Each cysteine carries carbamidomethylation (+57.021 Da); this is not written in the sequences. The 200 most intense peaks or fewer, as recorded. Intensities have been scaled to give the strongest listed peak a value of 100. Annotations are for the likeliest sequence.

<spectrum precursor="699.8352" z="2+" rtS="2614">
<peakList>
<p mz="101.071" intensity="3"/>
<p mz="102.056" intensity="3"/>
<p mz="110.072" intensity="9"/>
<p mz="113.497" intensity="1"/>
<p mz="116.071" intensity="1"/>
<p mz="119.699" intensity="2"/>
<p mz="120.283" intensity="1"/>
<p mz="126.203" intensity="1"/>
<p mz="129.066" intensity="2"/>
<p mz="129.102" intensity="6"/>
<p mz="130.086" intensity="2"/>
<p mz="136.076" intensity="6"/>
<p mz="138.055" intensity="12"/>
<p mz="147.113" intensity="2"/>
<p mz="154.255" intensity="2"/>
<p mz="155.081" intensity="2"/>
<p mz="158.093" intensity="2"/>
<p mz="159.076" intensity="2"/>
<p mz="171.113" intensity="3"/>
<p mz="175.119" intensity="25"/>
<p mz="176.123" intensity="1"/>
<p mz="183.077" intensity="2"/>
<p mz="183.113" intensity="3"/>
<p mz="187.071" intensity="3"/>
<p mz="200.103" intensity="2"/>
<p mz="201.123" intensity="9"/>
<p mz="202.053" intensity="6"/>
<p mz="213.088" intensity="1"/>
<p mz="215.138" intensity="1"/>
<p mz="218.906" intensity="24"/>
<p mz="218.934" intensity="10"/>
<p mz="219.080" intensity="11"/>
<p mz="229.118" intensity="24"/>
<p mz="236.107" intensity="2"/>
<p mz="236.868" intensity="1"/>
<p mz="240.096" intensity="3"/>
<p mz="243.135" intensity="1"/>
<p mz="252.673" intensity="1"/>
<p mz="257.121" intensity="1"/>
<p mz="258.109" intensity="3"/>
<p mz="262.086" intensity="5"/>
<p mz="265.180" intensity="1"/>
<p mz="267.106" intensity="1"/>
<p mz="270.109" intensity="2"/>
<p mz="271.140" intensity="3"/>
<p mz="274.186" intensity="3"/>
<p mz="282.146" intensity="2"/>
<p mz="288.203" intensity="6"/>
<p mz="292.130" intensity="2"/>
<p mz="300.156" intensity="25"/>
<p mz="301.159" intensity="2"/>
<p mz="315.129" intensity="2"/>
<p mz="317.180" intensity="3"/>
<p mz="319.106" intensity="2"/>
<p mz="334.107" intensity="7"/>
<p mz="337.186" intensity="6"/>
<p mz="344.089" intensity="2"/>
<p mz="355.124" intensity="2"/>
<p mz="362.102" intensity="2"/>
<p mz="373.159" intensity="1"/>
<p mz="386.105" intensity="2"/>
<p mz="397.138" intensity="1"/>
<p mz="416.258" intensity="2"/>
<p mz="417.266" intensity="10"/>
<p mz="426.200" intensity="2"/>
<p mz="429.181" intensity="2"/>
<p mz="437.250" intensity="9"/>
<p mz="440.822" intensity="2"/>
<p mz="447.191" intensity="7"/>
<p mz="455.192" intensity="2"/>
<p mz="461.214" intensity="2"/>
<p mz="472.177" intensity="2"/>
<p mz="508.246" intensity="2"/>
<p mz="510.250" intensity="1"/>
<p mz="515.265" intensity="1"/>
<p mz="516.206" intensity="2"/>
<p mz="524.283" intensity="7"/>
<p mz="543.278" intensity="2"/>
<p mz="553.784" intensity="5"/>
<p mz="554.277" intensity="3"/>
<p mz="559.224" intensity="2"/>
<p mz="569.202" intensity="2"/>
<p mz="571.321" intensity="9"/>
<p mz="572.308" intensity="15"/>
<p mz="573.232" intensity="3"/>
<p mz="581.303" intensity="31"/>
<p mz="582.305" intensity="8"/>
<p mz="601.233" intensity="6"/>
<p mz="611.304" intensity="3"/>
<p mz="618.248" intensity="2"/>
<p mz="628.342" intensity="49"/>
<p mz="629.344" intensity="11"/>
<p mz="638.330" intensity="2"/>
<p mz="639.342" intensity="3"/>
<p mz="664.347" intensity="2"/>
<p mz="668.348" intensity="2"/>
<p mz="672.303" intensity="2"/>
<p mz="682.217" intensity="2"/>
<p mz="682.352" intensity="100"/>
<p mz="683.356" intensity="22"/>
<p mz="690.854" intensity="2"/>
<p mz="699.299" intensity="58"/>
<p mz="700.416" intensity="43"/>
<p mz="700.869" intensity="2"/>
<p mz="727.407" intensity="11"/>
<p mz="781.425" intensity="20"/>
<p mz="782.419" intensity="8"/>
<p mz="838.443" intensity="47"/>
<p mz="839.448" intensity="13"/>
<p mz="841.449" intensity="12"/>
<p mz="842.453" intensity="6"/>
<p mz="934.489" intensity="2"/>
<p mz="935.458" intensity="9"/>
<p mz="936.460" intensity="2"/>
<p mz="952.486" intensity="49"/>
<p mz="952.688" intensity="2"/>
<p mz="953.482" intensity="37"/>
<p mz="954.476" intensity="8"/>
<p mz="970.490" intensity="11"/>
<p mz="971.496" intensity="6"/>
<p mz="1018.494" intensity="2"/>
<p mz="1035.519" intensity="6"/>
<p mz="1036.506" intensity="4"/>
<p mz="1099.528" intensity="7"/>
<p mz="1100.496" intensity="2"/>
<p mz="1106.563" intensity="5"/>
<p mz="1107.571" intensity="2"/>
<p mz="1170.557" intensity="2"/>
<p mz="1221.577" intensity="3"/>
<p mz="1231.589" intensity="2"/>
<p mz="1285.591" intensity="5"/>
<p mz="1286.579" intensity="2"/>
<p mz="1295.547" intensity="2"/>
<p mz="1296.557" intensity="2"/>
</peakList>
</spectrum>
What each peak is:
| m/z | ion |
|---|---|
| 175.119 | y1 +R |
| 274.186 | y2 +V |
| 437.250 | y3 +Y |
| 524.283 | y4 +S |
| 581.303 | y5 +G |
| 682.352 | y6 +T |
| 781.425 | y7 +V |
| 838.443 | y8 +G |
| 952.486 | y9 +N |
| 1099.528 | y10 +M(ox) |
| 1170.557 | y11 +A |
| 1285.591 | y12 +D |
| 229.118 | b2 +ID |
| 300.156 | b3 +A |
| 447.191 | b4 +M(ox) |
| 158.093 | y1-NH3 |
| 664.347 | y6-H2O |
| 935.458 | y9-NH3 |
| 1035.519 | y10-CH4SO |
| 1106.563 | y11-CH4SO |
| 282.146 | b3-H2O |
| 429.181 | b4-H2O |
| 601.233 | b6-NH3 |
| 201.123 | a2 |
| 159.076 | int. TG |
| 187.071 | int. DA |
| 219.080 | int. AM(ox) |
| 262.086 | int. M(ox)N |
| 271.140 | int. NGV |
| 319.106 | int. M(ox)NG |
| 334.107 | int. DAM(ox) |
| 136.076 | immonium Y |
| 176.123 | y1 isotope |
| 301.159 | b3 isotope |
| 582.305 | y5 isotope |
| 683.356 | y6 isotope |
| 839.448 | y8 isotope |
| 936.460 | y9-NH3 isotope |
| 953.482 | y9 isotope |
| 1107.571 | y11-CH4SO isotope |
Interpretation: IDAM(ox)NGVTGSYVR, 99%
Modified residues: oxidation on M4; Chemical formula: C58H95N17O21S; Intensity explained: 53%; Backbone bonds with an ion: 12 of 12; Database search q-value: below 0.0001; Taxon: Drosophila melanogaster; Neutral mass: 1397.656 Da; Residues the ladder does not order: none

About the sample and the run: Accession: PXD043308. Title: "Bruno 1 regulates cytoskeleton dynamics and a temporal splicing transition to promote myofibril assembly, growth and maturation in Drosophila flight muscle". Sample source (organism): Drosophila melanogaster. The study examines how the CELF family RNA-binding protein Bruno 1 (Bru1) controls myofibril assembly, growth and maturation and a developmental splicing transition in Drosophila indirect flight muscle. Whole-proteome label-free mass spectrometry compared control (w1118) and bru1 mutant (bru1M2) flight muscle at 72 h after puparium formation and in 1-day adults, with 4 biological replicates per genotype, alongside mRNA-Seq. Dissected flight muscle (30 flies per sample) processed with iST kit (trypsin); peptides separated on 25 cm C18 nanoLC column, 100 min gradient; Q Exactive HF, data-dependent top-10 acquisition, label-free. Recorded for this sample: material: flight muscle. The peptides result from digestion with trypsin. Measured on Q Exactive HF (HCD).